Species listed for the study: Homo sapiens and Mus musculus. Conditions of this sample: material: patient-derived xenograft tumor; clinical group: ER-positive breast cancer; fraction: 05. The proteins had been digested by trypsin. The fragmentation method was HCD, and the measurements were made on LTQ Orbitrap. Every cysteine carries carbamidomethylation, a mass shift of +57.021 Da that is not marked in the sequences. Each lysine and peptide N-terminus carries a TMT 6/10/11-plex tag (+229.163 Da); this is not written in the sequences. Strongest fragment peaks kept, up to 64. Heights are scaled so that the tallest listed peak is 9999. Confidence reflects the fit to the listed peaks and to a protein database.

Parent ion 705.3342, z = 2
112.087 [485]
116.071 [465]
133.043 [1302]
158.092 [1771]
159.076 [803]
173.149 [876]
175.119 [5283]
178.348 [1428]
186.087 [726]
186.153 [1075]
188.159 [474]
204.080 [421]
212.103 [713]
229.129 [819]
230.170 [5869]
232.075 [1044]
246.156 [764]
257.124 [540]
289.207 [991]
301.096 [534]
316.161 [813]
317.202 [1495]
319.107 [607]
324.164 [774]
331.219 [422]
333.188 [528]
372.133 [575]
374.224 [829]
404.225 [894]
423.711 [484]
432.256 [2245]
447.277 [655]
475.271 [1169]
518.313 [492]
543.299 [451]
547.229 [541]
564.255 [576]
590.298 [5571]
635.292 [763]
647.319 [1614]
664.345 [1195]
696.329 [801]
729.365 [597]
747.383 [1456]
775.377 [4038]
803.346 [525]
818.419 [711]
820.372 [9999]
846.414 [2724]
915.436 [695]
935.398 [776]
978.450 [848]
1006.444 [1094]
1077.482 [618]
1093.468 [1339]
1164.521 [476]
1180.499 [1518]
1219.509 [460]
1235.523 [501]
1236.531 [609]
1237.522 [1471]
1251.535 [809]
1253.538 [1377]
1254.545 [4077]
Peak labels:
| m/z | ion |
|---|---|
| 175.119 | y1 +R |
| 246.156 | y2 +A |
| 333.188 | y3 +S |
| 404.225 | y4 +A |
| 564.255 | y5 +C |
| 635.292 | y6 +A |
| 820.372 | y8 +GQ |
| 935.398 | y9 +D |
| 1093.468 | y11 +GT |
| 317.202 | b1 +S |
| 374.224 | b2 +G |
| 475.271 | b3 +T |
| 590.298 | b4 +D |
| 647.319 | b5 +G |
| 775.377 | b6 +Q |
| 846.414 | b7 +A |
| 1006.444 | b8 +C |
| 1077.482 | b9 +A |
| 1164.521 | b10 +S |
| 158.092 | y1-NH3 |
| 229.129 | y2-NH3 |
| 316.161 | y3-NH3 |
| 803.346 | y8-NH3 |
| 289.207 | a1 |
| 447.277 | a3 |
| 747.383 | a6 |
| 818.419 | a7 |
| 978.450 | a8 |
| 696.329 | parent-H2O++ |
| 159.076 | int. GT |
| 186.087 | int. GQ |
| 204.080 | int. AC-CO |
| 232.075 | int. AC |
| 257.124 | int. GQA |
| 301.096 | int. CAS-H2O |
| 319.107 | int. CAS |
| 112.087 | imm. R-NH3 |
| 133.043 | imm. C(cam) |
| 230.170 | whole tag |
Peptide matches:
1) SGTDGQACASAR | firm
Molecular formula: C51[13C]4H93N18[15N]O22S | Calculated mass: 1408.6568 Da | Error: -2.1 ppm | Explained intensity: 72% | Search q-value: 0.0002 | Protein match: Protein kintoun (DNAAF2, Q9NVR5) | Protein positions: 373-384 | Residues the ladder does not order: none